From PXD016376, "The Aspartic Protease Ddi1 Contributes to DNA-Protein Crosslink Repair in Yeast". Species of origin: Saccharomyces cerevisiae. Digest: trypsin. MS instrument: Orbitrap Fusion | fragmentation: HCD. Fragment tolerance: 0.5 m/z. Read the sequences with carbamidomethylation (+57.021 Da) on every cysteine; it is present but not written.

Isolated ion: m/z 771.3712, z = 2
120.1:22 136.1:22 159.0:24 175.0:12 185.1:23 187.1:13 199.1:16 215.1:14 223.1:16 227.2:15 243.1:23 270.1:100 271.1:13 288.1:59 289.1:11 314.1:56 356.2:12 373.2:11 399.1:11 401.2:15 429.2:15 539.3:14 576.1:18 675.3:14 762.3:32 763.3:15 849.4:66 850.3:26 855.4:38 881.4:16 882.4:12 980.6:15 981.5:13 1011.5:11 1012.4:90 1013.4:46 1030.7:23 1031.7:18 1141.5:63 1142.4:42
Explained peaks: 270.1: b3-H2O, 1012.4: y8, 849.4: y7, 1141.5: y9, 288.1: b3, 314.1: y2, 1013.4: y8 M+1, 1142.4: y9 M+1, 850.3: y7 M+1, 185.1: y1, 136.1: immonium Y, 120.1: immonium F, 576.1: y4, 429.2: y3, 401.2: b4, 675.3: y5, 175.0: b2, 373.2: a4
Peptide candidates: {"SSIIEYSSVFDER(+10)": "confident"}
Modified residues: a heavy SILAC label on R13 | Explained intensity: 65% | Bond coverage: 10 of 12 | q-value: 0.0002 | From protein: Replication factor C subunit 5 (RFC5, P38251) | Order taken from the database: none